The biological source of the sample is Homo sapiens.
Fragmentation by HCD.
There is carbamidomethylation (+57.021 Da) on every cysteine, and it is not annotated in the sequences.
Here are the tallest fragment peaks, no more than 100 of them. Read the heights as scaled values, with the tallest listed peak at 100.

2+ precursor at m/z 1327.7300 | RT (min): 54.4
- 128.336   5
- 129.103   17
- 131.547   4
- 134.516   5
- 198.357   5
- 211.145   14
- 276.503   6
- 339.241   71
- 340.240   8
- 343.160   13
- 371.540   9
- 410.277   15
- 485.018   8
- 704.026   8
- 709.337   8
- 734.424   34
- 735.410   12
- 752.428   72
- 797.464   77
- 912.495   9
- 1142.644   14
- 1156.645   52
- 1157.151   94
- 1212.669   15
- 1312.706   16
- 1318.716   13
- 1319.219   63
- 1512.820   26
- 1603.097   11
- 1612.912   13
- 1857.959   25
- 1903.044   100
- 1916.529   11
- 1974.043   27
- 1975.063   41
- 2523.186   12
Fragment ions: 797.464 = y(8) | 912.495 = y(9) +D | 1312.706 = y(12) +TLW | 1512.820 = y(14) +SL | 1903.044 = y(18) | 1974.043 = y(19) +A | 1156.645 = y(22)^2+ +PLK | 343.160 = b(3) +NVE | 752.428 = b(7) | 1142.644 = b(11) | 1857.959 = b(17) | 1212.669 = y(23)-NH3^2+ | 734.424 = b(7)-H2O | 735.410 = b(7)-NH3 | 1318.716 = precursor-H2O^2+ | 1319.219 = precursor-NH3^2+ | 211.145 = int(PL) | 339.241 = int(PLK) | 410.277 = int(PLKA) | 1157.151 = y(22)^2+ isotope | 1975.063 = y(19) isotope
Best match: NVEPLKAPGHVSLTLWDVGGQAPLR (90%)
Modified residues: none
Calculated monoisotopic mass: 2653.4340 Da
Error: +4.3 ppm
From protein: ADP-ribosylation factor-like protein 11 (ARL11, Q969Q4)
Taxon: Homo sapiens
Neutral mass: 2653.445 Da
Residues the ladder does not order: N1-E3, P4-K6, P8-V11, S12-L13, T14-W16, V18-R25